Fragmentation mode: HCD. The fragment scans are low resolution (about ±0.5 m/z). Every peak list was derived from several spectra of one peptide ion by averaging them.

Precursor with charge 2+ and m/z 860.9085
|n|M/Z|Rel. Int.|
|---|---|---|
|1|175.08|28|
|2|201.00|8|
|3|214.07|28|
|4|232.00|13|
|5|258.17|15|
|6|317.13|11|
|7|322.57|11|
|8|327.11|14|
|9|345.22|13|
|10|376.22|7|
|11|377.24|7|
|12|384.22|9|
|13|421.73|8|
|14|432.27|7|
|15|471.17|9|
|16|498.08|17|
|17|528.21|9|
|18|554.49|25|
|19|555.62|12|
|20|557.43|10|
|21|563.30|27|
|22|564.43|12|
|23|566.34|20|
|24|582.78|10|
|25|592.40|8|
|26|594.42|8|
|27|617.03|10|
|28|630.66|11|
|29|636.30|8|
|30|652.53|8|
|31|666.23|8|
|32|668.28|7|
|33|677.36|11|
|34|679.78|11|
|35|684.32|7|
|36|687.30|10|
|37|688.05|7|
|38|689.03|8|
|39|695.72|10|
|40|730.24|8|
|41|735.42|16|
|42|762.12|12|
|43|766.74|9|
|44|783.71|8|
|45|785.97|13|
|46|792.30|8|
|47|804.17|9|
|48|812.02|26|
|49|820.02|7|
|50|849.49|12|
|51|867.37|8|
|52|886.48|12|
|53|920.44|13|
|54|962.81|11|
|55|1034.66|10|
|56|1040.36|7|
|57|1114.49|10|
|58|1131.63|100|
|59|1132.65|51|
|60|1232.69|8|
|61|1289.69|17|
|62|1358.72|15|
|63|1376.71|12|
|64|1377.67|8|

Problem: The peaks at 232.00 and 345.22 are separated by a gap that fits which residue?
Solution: The interval measures 113.22 and matches leucine or isoleucine (L/I), residue mass 113.08.

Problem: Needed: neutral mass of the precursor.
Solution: Applying (m/z − 1.00728) × 2 yields 1719.802 Da.

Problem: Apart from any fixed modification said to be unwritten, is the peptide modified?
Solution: No, there is none to report.

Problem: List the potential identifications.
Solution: SSGLSGTPNANGDSVTTR
Assignment confidence: 0.99

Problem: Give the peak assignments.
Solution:
175.08	b2 or y1
214.07	b3-H2O
232.00	b3
258.17	y2-H2O
317.13	a4
327.11	b4-H2O
345.22	b4
377.24	y3
432.27	b5
471.17	b6-H2O
563.30	y5
564.43	y5 iso1
566.34	y11^2
617.03	y12^2
636.30	y13-H2O^2
687.30	b8
689.03	y14^2
735.42	y7
849.49	y8
920.44	y9
1034.66	y10
1131.63	y11
1132.65	y11 iso1
1232.69	y12
1289.69	y13
1376.71	y14
1377.67	y14 iso1

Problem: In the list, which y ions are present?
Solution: y3, y5, y7, y8, y9, y10, y11, y12, y13 and y14.

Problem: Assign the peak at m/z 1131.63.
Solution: Ion: y11. m/z: 1131.63. Corresponds to the last 11 residues (PNANGDSVTTR), charge 1+.

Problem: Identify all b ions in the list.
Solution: b3, b4, b5 and b8.